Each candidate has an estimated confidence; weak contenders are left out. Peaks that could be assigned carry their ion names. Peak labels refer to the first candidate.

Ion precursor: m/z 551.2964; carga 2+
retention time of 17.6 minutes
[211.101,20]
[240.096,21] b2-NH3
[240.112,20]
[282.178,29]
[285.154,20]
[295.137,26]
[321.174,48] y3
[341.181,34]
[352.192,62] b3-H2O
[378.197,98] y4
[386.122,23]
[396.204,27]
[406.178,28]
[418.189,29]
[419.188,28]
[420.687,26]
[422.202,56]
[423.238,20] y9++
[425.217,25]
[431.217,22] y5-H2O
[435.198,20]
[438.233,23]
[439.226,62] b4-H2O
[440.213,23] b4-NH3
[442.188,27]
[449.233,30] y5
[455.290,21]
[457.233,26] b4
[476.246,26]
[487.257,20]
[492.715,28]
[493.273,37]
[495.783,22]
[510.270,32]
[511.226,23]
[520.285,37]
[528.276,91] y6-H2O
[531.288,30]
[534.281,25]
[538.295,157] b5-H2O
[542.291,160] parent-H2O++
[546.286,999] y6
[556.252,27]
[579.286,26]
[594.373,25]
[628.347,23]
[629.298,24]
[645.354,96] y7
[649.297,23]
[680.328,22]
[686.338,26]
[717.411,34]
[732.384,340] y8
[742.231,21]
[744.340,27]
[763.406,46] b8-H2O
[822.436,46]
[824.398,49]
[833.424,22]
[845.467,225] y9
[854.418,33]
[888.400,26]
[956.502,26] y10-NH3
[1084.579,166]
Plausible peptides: {"QQISVPAGSSK": "very strong, 99%"}
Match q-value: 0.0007
From protein: Complement C3-like (LOC109047018, A0A9Q9VMU6)
Protein positions: 947-957
Precursor neutral mass: 1100.578 Da

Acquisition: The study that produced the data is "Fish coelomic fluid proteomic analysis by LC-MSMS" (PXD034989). Digestion enzyme: trypsin. The data come from timsTOF Pro.